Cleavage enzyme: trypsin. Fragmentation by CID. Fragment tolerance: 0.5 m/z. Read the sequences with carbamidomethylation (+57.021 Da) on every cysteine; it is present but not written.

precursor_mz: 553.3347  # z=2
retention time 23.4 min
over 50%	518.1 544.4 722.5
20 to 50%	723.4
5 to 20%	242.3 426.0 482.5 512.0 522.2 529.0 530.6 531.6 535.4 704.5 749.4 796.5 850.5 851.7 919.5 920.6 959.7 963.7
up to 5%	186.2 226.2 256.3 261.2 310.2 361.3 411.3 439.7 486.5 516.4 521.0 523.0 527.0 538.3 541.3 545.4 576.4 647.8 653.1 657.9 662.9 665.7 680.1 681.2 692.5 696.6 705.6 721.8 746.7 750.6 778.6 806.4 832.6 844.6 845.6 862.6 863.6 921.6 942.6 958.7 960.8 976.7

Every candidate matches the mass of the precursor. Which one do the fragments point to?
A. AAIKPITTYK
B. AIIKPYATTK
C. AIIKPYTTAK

Candidate A. Looking at matched b and y ions, we get 13 for A, 6 for B and 6 for C.

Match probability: 0.99
Assigned peaks:
310.2 y2+
411.3 y3+
722.5 y6+
850.5 y7+
426.0 y7++
963.7 y8+
482.5 y8++
518.1 y9++
256.3 b3+
796.5 b8+
959.7 b9+
704.5 y6-H2O+
576.4 b6-H2O+
778.6 b8-H2O+
942.6 b9-NH3+
544.4 precursor-H2O++
723.4 y6+ iso1
851.7 y7+ iso1
960.8 b9+ iso1